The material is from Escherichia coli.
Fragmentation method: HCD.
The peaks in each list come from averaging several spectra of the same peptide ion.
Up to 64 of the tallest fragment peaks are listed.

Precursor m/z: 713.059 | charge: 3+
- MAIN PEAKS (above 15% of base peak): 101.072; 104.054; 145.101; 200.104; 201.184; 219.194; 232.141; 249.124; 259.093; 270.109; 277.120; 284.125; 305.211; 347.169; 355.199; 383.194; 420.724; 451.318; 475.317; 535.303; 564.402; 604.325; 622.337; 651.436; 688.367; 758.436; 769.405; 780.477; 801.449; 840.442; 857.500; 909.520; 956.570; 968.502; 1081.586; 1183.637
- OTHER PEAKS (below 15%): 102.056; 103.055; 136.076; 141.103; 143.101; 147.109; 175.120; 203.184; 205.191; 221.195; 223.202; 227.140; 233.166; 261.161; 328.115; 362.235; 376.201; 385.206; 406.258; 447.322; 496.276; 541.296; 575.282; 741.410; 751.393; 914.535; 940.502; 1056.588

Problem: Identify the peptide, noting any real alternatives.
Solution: [iTRAQ8plex]-TESFAQLFEESLK[iTRAQ8plex] - high

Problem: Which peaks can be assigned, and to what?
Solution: 101.072 (Q immonium) | 102.056 (E immonium) | 305.211 (whole tag) | 347.169 (internal-FAQ) | 406.258 (b1) | 451.318 (y1) | 535.303 (b2) | 564.402 (y2) | 604.325 (b3-H2O) | 622.337 (b3) | 651.436 (y3) | 741.410 (a4) | 751.393 (b4-H2O) | 769.405 (b4) | 780.477 (y4) | 840.442 (b5) | 909.520 (y5) | 940.502 (a6) | 968.502 (b6) | 1056.588 (y6) | 1081.586 (b7)

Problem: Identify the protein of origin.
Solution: Small ribosomal subunit protein bS1 (rpsA, P0AG67), residues 2 to 14.

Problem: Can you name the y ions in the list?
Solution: y1, y2, y3, y4, y5 and y6.

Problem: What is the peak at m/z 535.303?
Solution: m/z 535.303 represents b2, namely the first 2 residues (TE), charge 1+.